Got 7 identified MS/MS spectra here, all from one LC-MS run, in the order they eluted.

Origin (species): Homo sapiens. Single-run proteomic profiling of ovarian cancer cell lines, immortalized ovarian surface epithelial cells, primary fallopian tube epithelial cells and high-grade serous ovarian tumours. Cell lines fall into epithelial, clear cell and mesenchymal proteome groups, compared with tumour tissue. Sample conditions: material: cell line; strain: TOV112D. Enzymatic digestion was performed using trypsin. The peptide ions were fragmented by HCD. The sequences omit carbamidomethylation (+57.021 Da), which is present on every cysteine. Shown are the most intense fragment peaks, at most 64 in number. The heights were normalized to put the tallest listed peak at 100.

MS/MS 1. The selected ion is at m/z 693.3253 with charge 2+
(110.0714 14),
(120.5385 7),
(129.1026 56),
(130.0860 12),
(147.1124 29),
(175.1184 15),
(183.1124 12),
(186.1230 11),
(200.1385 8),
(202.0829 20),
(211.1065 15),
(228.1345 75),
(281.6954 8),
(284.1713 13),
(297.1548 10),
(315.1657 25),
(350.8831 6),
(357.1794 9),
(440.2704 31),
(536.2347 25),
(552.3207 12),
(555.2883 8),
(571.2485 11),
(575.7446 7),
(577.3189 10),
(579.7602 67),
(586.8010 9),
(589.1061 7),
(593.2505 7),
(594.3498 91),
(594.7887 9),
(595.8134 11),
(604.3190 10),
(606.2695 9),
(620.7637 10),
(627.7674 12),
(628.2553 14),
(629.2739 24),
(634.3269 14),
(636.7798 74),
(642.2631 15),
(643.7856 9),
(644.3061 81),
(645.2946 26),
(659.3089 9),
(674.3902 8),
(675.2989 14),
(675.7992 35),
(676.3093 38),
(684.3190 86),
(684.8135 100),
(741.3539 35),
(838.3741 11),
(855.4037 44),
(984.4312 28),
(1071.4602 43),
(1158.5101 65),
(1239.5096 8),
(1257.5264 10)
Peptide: LNSSENGEDRHK (0.99)
Calculated mass: 1384.6331 Da
Taxon: Homo sapiens
Peak identities: imm(H) 110.0714; y1-H2O 129.1026; y1-NH3 130.0860; y1 147.1124; a2 200.1385; int(NS) 202.0829; b2-NH3 211.1065; b2 228.1345; y2 284.1713; b3-H2O 297.1548; b3 315.1657; y3 440.2704; y9^2+ 536.2347; y10-NH3^2+ 571.2485; y10^2+ 579.7602; y11-H2O^2+ 627.7674; b6-NH3 628.2553; y11^2+ 636.7798; prec-H2O^2+ 684.3190; prec-NH3^2+ 684.8135; y6 741.3539; y7-NH3 838.3741; y7 855.4037; y8 984.4312; y9 1071.4602; y10 1158.5101

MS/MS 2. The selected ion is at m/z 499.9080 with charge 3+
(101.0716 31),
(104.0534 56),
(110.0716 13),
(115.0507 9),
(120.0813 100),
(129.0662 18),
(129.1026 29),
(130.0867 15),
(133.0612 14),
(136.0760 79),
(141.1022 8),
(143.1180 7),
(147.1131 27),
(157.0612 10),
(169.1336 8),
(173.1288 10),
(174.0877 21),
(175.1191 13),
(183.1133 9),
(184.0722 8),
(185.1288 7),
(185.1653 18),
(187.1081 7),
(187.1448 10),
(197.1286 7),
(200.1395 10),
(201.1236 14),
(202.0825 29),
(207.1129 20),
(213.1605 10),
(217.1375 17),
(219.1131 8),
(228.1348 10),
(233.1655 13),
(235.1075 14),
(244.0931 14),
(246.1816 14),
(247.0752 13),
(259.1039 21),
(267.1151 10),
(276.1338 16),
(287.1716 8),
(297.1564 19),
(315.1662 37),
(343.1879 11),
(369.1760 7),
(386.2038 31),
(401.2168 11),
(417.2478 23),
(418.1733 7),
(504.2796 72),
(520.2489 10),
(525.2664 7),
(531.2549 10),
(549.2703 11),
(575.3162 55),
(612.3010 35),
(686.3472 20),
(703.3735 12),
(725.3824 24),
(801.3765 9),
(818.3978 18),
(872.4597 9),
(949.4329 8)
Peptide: NSIAYMDQASGNVK (0.99)
Calculated mass: 1496.6929 Da
Taxon: Homo sapiens
Peak identities: imm(Q) 101.0716; imm(M) 104.0534; y1-H2O 129.1026; y1-NH3 130.0867; imm(Y) 136.0760; y1 147.1131; int(SI-CO) 173.1288; a2 174.0877; int(SI-H2O) 183.1133; b2-H2O 184.0722; int(IA) 185.1288; int(SI) 201.1236; b2 202.0825; int(AY-CO) 207.1129; int(AY) 235.1075; int(DQ) 244.0931; y2 246.1816; int(MD) 247.0752; int(SGN) 259.1039; a3 287.1716; b3-H2O 297.1564; b3 315.1662; y7-H2O^2+ 343.1879; b4-NH3 369.1760; b4 386.2038; y4 417.2478; y5 504.2796; b5-H2O 531.2549; b5 549.2703; y6 575.3162; y7-NH3 686.3472; y7 703.3735; y8-NH3 801.3765; y8 818.3978; y9 949.4329

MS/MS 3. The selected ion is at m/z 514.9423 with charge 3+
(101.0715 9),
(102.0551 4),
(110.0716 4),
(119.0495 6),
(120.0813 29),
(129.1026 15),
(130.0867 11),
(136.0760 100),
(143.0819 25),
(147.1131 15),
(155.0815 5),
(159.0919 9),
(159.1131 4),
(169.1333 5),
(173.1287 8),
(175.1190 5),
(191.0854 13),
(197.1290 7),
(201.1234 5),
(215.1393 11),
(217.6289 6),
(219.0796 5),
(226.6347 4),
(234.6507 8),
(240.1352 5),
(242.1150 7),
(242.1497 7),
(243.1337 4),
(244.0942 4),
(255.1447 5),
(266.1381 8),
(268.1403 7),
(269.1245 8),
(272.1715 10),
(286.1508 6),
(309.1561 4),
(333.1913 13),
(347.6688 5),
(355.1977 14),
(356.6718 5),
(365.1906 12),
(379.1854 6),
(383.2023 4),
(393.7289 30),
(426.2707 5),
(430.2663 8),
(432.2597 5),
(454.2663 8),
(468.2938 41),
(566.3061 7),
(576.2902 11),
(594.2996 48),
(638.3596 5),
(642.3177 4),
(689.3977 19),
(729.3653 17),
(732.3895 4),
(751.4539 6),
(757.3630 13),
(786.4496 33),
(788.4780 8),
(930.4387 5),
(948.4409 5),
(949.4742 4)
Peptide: ERPPNYPGSLVWK (0.99)
Calculated mass: 1541.7991 Da
Taxon: Homo sapiens
Peak identities: a1 102.0551; y1-H2O 129.1026; y1-NH3 130.0867; imm(Y) 136.0760; y1 147.1131; int(PG) 155.0815; imm(W) 159.0919; int(SL-CO) 173.1287; int(SL) 201.1234; int(PGS) 242.1150; b2-H2O 268.1403; b2-NH3 269.1245; b2 286.1508; int(PPN) 309.1561; y2 333.1913; int(PGSL) 355.1977; b3-H2O 365.1906; b6^2+ 379.1854; b3 383.2023; y7^2+ 393.7289; y3 432.2597; int(PGSLV) 454.2663; a5 566.3061; b5-H2O 576.2902; b5 594.2996; y6 689.3977; a6 729.3653; b6 757.3630; y7 786.4496

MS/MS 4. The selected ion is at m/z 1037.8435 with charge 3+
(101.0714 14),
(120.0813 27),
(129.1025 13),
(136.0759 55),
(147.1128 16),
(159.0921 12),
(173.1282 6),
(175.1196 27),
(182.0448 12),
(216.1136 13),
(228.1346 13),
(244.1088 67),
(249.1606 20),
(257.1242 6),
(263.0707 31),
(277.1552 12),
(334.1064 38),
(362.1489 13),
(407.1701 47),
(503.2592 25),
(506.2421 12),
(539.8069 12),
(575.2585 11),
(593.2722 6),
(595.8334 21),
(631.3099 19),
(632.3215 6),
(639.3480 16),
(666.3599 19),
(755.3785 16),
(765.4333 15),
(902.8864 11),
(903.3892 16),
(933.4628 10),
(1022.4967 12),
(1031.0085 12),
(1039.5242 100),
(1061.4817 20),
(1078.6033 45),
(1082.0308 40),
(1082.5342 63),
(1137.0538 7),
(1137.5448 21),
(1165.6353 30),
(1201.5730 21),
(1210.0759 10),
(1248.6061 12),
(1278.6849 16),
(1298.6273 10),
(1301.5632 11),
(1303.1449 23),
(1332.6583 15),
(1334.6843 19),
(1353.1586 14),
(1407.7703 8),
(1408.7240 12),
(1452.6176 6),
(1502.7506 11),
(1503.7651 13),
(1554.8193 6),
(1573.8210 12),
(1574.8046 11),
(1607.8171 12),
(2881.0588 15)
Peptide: GWYVSVQQPEEAEAEELSPLLSNELHR with an M+1 precursor (0.90)
Calculated mass: 3109.4993 Da
Taxon: Homo sapiens
Peak identities: imm(Q) 101.0714; imm(Y) 136.0759; imm(W) 159.0921; y1 175.1196; a2 216.1136; b2 244.1088; b3 407.1701; b4 506.2421; y9^2+ 539.8069; b5-H2O 575.2585; b5 593.2722; y6 755.3785; y9 1078.6033; y19^2+ 1082.0308; y19^2+ isotope 1082.5342; y20-H2O^2+ 1137.0538; y20-NH3^2+ 1137.5448; y10 1165.6353; y21-NH3^2+ 1201.5730; y21^2+ 1210.0759; y23^2+ 1303.1449; y12 1407.7703; y14 1607.8171

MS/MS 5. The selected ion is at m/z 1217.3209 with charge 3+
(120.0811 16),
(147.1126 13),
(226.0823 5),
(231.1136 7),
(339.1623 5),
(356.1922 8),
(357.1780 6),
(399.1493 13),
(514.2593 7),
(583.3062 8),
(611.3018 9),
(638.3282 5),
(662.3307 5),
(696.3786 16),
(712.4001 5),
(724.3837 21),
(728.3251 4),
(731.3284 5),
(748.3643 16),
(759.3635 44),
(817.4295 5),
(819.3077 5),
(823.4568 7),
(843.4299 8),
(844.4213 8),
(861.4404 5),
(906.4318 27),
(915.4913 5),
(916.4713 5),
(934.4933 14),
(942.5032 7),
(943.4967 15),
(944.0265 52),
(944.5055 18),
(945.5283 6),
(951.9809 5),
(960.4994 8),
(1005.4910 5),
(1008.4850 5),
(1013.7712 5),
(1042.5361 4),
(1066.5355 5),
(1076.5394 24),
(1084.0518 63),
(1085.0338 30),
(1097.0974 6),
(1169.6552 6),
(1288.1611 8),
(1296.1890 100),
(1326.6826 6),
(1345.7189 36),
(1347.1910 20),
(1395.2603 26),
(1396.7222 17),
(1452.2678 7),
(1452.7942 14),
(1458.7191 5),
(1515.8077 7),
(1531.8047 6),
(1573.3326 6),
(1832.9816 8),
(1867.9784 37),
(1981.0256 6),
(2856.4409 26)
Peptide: FTVSANQLVVPEGDVLLPLSLMHIAVFPNAQSDK (0.90)
Calculated mass: 3648.9226 Da
Taxon: Homo sapiens
Peak identities: imm(F) 120.0811; y1 147.1126; b2-H2O 231.1136; int(NQL) 356.1922; int(PEGD) 399.1493; int(PEGDVL) 611.3018; b7-NH3 731.3284; b7 748.3643; y7 759.3635; b8-H2O 843.4299; b8-NH3 844.4213; b8 861.4404; y8 906.4318; y17^2+ 934.4933; b9-H2O 942.5032; b9-NH3 943.4967; b9-NH3 isotope 944.5055; b9 960.4994; y9 1005.4910; y10 1076.5394; y20^2+ 1097.0974; y24^2+ 1296.1890; y12 1326.6826; y25^2+ 1345.7189; y26^2+ 1395.2603; y28^2+ 1515.8077; y17 1867.9784

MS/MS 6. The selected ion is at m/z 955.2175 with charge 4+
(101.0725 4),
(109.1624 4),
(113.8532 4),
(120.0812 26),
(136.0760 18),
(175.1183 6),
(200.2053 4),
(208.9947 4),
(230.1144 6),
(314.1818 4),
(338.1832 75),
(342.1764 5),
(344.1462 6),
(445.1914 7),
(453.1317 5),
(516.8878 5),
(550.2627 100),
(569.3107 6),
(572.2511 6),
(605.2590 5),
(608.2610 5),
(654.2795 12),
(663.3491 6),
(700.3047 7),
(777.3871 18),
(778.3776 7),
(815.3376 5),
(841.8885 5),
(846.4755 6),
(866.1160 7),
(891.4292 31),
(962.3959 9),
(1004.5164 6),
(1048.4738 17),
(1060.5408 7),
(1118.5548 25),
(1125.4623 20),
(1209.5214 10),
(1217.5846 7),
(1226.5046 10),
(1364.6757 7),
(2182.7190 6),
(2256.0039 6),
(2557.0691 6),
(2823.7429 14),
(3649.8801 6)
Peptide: AGPSMQQDFYTVEDLATQLLSSAFVNLNNIPDYR (0.90)
Calculated mass: 3816.8305 Da
Taxon: Homo sapiens
Peak identities: a2 101.0725; imm(F) 120.0812; imm(Y) 136.0760; y1 175.1183; int(TQ) 230.1144; y2 338.1832; int(NLN) 342.1764; int(VED) 344.1462; int(TVED) 445.1914; y4 550.2627; b6 572.2511; y5 663.3491; b7 700.3047; y6 777.3871; b8 815.3376; y7 891.4292; b9 962.3959; y8 1004.5164; y9 1118.5548; b10 1125.4623; b11 1226.5046; y11 1364.6757

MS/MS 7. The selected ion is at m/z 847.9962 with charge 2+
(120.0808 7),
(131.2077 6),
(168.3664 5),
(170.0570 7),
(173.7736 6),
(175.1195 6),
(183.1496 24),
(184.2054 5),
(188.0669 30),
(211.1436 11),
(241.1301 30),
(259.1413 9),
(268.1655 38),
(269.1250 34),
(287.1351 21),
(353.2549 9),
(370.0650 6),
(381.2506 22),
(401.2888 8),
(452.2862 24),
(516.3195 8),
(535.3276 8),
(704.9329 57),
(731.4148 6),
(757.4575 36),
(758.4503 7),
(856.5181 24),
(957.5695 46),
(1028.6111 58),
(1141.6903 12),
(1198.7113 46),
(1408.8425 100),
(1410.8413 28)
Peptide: (carb)-GSVPLGLATVLQDLLR (0.99)
Calculated mass: 1693.9727 Da
Taxon: Homo sapiens
Peak identities: b2-H2O 170.0570; y1 175.1195; int(PL-CO) 183.1496; b2 188.0669; int(PL) 211.1436; a3 259.1413; int(PLG) 268.1655; b3-H2O 269.1250; b3 287.1351; int(PLGL) 381.2506; y3 401.2888; int(PLGLA) 452.2862; y4 516.3195; y13^2+ 704.9329; y6 757.4575; y7 856.5181; y8 957.5695; y9 1028.6111; y10 1141.6903; y11 1198.7113; y13 1408.8425